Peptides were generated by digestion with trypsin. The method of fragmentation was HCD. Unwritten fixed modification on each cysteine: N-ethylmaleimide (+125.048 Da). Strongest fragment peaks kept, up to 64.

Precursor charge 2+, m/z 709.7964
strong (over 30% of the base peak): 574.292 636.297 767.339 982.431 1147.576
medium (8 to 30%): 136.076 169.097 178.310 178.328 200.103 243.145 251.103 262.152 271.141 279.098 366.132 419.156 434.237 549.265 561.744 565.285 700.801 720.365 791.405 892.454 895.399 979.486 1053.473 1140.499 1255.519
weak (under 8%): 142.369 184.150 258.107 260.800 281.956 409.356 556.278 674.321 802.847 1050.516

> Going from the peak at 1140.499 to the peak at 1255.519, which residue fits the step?
A difference of 115.020 is observed; it matches aspartate (D), residue mass 115.027.

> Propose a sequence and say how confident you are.
YDSASQMSDATSR (0.99)

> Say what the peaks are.
136.076 immonium Y; 251.103 a_2; 262.152 y_2; 279.098 b_2; 366.132 b_3; 419.156 b_4-H2O; 434.237 y_4; 549.265 y_5; 561.744 y_11-H2O(2+); 636.297 y_6; 767.339 y_7; 895.399 y_8; 982.431 y_9; 1053.473 y_10; 1140.499 y_11; 1255.519 y_12

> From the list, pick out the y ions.
y2, y4, y5, y6, y7, y8, y9, y10, y11 and y12.

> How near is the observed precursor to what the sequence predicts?
That is an error of +0.2 ppm, since the calculated m/z is 709.7963.